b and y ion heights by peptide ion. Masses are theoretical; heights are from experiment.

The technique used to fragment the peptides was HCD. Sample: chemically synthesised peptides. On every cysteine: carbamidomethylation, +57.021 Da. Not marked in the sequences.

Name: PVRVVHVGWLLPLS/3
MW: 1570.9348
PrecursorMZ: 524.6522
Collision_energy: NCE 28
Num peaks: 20
106.050 9 y1
219.134 1 y2
316.187 12 y3
344.716 1 b6^2
394.250 1 b7^2
422.761 2 b8^2
429.271 1 y4
515.801 17 b9^2
551.366 1 b5
572.343 68 b10^2
628.885 100 b11^2
677.411 7 b12^2
688.414 1 y12^2
688.425 1 b6
733.953 11 b13^2
787.494 1 b7
844.515 1 b8
1030.594 1 b9
1143.679 1 b10
1256.763 1 b11

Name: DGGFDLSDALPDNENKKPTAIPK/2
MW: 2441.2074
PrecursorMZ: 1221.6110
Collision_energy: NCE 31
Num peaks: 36
147.113 9 y1
173.056 2 b2
230.077 13 b3
244.166 85 y2
357.250 13 y3
377.146 21 b4
428.287 6 y4
492.173 42 b5
529.334 2 y5
605.257 25 b6
620.356 2 y11^2
626.387 53 y6
692.289 14 b7
726.396 20 y13^2
754.482 20 y7
782.938 3 y14^2
807.316 16 b8
818.457 10 y15^2
875.970 4 y16^2
878.353 56 b9
882.577 4 y8
919.486 5 y17^2
976.028 13 y18^2
991.437 24 b10
1033.542 2 y19^2
1043.490 4 b20^2
1100.032 7 b21^2
1135.587 3 y21^2
1239.706 20 y11
1354.733 4 y12
1451.785 100 y13
1564.869 10 y14
1635.906 10 y15
1750.933 4 y16
1816.835 4 b17
1837.965 5 y17

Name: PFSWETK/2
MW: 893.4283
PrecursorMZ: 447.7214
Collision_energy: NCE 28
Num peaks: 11
147.113 16 y1
245.128 30 b2
248.160 42 y2
332.160 11 b3
377.203 7 y3
518.240 2 b4
563.282 12 y4
647.282 9 b5
650.314 100 y5
748.330 3 b6
797.383 93 y6

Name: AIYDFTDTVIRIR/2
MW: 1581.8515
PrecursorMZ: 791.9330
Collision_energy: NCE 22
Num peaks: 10
175.119 15 y1
348.192 4 b3
379.256 18 y6^2
560.827 100 y9^2
610.287 4 b5
618.341 4 y10^2
699.872 4 y11^2
757.504 83 y6
826.362 52 b7
1408.747 6 b12

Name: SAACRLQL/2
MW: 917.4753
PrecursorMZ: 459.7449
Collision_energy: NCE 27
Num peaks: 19
132.102 8 y1
159.076 50 b2
230.114 7 b3
260.160 3 y2
273.626 1 b5^2
330.168 2 b6^2
345.192 1 y5^2
373.245 1 y3
380.710 7 y6^2
390.144 1 b4
394.198 4 b7^2
416.229 1 y7^2
529.346 9 y4
546.245 8 b5
659.329 13 b6
689.376 39 y5
760.413 100 y6
787.388 13 b7
831.451 5 y7

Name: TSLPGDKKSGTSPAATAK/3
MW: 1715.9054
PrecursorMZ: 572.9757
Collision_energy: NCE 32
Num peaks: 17
147.113 6 y1
189.087 11 b2
218.150 3 y2
279.666 2 y6^2
302.171 2 b3
558.325 7 y6
573.828 5 y12^2
631.341 4 y13^2
645.357 2 y7
659.852 7 y14^2
699.367 9 b7
699.865 7 b15^2
708.378 100 y15^2
764.920 11 y16^2
803.426 4 y9
890.458 7 y10
1018.553 6 y11

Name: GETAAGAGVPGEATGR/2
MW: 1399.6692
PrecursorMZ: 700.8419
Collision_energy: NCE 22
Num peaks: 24
175.119 1 y1
187.071 1 b2
288.119 4 b3
359.156 6 b4
404.225 4 y4
430.193 16 b5
487.215 5 b6
521.767 3 y12^2
533.268 1 y5
557.286 4 y13^2
558.252 18 b7
590.289 1 y6
607.810 5 y14^2
615.273 9 b8
687.342 100 y7
714.342 52 b9
786.410 7 y8
811.394 1 b10
843.432 35 y9
914.469 11 y10
971.490 32 y11
997.458 3 b12
1042.528 13 y12
1113.565 2 y13

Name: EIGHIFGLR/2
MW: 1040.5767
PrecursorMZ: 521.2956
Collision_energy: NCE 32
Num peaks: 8
175.119 100 y1
288.203 14 y2
345.224 7 y3
371.722 8 y6^2
400.232 13 y7^2
492.293 22 y4
605.377 19 y5
799.457 19 y7

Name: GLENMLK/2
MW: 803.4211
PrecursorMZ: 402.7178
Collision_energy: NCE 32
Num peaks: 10
147.113 48 y1
171.113 33 b2
260.197 47 y2
300.155 1 b3
374.207 3 y6^2
391.237 22 y3
414.198 1 b4
505.280 32 y4
545.239 2 b5
634.323 100 y5

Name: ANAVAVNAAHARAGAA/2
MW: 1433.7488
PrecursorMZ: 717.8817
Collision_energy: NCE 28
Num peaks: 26
161.092 3 y2
186.087 28 b2
257.124 100 b3
356.193 45 b4
427.230 37 b5
504.770 12 y11^2
516.289 29 y6
526.298 15 b6
540.289 39 y12^2
573.810 15 b12^2
589.823 26 y13^2
625.342 37 y14^2
637.839 55 b14^2
640.341 8 b7
653.348 36 y7
673.358 83 b15^2
682.363 18 y15^2
711.378 10 b8
724.385 39 y8
795.422 29 y9
909.465 93 y10
919.474 16 b10
1008.533 66 y11
1079.570 98 y12
1178.639 11 y13
1249.676 5 y14